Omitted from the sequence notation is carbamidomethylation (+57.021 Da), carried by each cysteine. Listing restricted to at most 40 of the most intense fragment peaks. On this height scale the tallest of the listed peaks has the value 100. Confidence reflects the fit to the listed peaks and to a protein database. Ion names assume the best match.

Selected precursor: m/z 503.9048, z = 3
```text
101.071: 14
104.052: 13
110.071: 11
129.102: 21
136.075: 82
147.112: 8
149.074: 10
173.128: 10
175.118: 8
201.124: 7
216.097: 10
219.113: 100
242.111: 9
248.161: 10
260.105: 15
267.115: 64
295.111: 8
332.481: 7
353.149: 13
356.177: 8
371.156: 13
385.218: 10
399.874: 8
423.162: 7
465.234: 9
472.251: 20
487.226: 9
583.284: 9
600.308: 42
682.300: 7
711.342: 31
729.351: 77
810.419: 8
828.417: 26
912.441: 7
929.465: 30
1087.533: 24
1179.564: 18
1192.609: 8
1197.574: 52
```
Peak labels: 101.071 [Imm-Q]; 104.052 [Imm-M]; 110.071 [Imm-H]; 129.102 [y1-H2O+]; 136.075 [Imm-Y]; 147.112 [y1+]; 173.128 [internal-TV-CO]; 201.124 [internal-TV]; 216.097 [internal-QS]; 248.161 [y2+]; 260.105 [internal-MQ]; 267.115 [a2+]; 295.111 [b2+]; 356.177 [y6-H2O++]; 385.218 [y3+]; 423.162 [b3+]; 465.234 [y8++]; 472.251 [y4+]; 583.284 [y5-NH3+]; 600.308 [y5+]; 682.300 [b12++]; 711.342 [y6-H2O+]; 729.351 [y6+]; 810.419 [y7-H2O+]; 828.417 [y7+]; 912.441 [y8-NH3+]; 929.465 [y8+]; 1087.533 [y10+]; 1197.574 [y11-H2O+]
Putative IDs:
#1 YMQSATVEQSHTK, probability 99%
Modifications: none | Molecular formula: C63H100N18O23S | Calculated mass: 1508.6929 Da | Explained intensity: 76% | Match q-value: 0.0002 | Precursor neutral mass: 1508.693 Da

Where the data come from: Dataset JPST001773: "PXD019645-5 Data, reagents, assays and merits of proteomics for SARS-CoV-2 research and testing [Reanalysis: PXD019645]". Cleavage enzyme: trypsin. Analysis was carried out on Orbitrap Fusion Lumos.